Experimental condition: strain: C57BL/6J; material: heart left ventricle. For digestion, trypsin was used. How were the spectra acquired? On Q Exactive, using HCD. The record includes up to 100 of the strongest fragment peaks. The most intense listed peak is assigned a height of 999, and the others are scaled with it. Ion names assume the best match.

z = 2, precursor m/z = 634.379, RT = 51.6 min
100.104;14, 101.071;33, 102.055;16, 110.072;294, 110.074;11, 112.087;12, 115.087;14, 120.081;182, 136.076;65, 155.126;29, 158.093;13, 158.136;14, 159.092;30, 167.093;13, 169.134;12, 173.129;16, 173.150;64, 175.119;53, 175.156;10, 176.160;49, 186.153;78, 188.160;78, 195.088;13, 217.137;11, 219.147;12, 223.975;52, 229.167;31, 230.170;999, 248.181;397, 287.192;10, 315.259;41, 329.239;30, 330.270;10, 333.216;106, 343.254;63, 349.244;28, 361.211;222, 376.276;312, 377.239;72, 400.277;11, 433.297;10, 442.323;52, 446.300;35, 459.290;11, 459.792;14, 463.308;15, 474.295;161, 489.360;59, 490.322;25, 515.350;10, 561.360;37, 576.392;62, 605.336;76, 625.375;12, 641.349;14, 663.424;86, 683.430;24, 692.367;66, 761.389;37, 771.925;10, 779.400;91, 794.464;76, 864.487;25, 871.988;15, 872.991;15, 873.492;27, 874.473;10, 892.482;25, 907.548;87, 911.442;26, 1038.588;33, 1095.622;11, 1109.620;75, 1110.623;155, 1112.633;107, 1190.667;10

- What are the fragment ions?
  - whole tag, 230.170
- a1, 333.216
- b1, 361.211
- y1, 376.276
- a2, 446.300
- b2, 474.295
- y2, 489.360
- y3, 576.392
- b3, 605.336
- prec-H2O^2, 625.375
- y4, 663.424
- b4, 692.367
- b5-H2O, 761.389
- b5, 779.400
- y5, 794.464
- a6, 864.487
- b6-H2O, 874.473
- b6, 892.482
- y6, 907.548

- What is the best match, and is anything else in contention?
  1. [TMT6plex]-MLMSSIK[TMT6plex]: 0.99

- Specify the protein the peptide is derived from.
  Inositol monophosphatase 1 (Impa1, O55023), residues 53 to 59.

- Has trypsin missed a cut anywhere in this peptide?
  No site was missed.